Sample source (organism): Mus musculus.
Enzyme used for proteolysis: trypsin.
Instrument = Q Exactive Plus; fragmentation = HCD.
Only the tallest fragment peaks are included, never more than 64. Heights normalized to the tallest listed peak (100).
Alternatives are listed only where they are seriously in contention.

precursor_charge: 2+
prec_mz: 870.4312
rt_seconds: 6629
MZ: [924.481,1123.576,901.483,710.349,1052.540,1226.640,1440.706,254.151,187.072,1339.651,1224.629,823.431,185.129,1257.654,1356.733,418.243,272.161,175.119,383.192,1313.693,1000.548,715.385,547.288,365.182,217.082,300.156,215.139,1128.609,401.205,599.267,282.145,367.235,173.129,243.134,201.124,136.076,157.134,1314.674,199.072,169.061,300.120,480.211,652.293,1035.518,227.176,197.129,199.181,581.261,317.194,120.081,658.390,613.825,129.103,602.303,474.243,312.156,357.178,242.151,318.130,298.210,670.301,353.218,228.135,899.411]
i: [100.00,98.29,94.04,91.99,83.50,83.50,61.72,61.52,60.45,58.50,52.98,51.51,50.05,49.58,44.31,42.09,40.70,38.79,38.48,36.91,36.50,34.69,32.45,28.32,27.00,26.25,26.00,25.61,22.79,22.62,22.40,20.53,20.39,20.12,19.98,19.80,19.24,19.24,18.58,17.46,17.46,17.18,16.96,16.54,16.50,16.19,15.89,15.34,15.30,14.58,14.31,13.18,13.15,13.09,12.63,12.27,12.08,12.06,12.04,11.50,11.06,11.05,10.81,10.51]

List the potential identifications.
EGITDTAQTIYETAAR
P(correct): 0.99
Other contenders: none in contention

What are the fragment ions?
136.076 (immonium Y), 169.061 (b2-H2O+), 175.119 (y1+), 187.072 (b2+), 197.129 (int IT-H2O), 199.072 (int TD-H2O), 215.139 (int IT), 217.082 (int TD), 272.161 (a3+), 282.145 (b3-H2O+), 300.120 (int TDT-H2O), 300.156 (b3+), 317.194 (y3+), 318.130 (int TDT), 383.192 (b4-H2O+), 401.205 (b4+), 418.243 (y4+), 547.288 (y5+), 599.267 (b6-H2O+), 670.301 (b7-H2O+), 710.349 (y6+), 823.431 (y7+), 899.411 (b9-H2O+), 924.481 (y8+), 1035.518 (y9-NH3+), 1052.540 (y9+), 1123.576 (y10+), 1224.629 (y11+), 1339.651 (y12+), 1440.706 (y13+)